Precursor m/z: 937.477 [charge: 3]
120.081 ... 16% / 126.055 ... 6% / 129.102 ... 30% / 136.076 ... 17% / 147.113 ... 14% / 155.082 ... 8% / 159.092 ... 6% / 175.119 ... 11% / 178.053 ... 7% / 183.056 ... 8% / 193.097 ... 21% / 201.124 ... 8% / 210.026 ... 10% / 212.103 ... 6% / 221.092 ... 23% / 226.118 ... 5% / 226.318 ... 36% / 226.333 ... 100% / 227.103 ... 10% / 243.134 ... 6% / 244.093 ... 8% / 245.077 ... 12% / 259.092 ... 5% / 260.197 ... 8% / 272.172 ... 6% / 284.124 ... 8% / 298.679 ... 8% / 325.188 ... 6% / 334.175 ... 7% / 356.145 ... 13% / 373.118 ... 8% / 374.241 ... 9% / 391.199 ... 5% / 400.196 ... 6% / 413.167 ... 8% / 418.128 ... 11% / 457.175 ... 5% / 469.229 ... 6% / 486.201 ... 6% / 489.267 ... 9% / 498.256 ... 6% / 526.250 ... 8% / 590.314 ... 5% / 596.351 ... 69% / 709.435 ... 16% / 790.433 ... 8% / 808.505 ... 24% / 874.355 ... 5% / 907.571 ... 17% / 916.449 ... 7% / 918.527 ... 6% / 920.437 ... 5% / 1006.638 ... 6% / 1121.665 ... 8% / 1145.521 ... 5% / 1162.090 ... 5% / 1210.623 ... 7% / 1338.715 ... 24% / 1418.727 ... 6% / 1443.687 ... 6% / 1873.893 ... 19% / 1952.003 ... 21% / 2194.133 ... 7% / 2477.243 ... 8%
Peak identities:
136.076 → Y immonium
175.119 → y_1
193.097 → a_2
221.092 → b_2
226.118 → int. PAG
272.172 → y_2
284.124 → int. GPE
298.679 → y_6(2+)
325.188 → int. PAGV
334.175 → b_3
356.145 → int. PEQ[Deamidated]
373.118 → int. PDC[Carbamidomethyl]
391.199 → b_4
413.167 → int. GPEQ[Deamidated]
469.229 → int. PEQ[Deamidated]L
486.201 → int. LPDC[Carbamidomethyl]
596.351 → y_6
709.435 → y_7
808.505 → y_8
907.571 → y_9
1006.638 → y_10
1121.665 → y_11
1162.090 → y_21(2+)
1210.623 → y_22(2+)
1338.715 → y_13
1952.003 → y_18
2194.133 → y_20
2477.243 → y_23
Likeliest peptide: GYLGPEQ[Deamidated]LPDC[Carbamidomethyl]LKGC[Carbamidomethyl]DVVVIPAGVPR (0.95)
Mods: deamidation on Q7, carbamidomethylation on C11 and carbamidomethylation on C15; Theoretical neutral mass: 2809.4143 Da; Backbone bonds with an ion: 15 of 25; Observed mass: 2809.409 Da; Order not shown by the fragments: G1-Y2, Q7-L8, P9-K13, G14-C15, P21-V24

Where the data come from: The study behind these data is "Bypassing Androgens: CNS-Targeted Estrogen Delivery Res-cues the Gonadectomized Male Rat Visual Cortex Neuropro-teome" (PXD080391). The sample derives from Rattus norvegicus. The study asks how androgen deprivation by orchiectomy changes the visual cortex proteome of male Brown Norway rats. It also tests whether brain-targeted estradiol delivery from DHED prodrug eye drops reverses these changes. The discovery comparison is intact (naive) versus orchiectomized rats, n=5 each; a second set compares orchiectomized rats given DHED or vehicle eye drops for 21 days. The proteins had been digested by trypsin. Analysis was carried out on Orbitrap Exploris 480.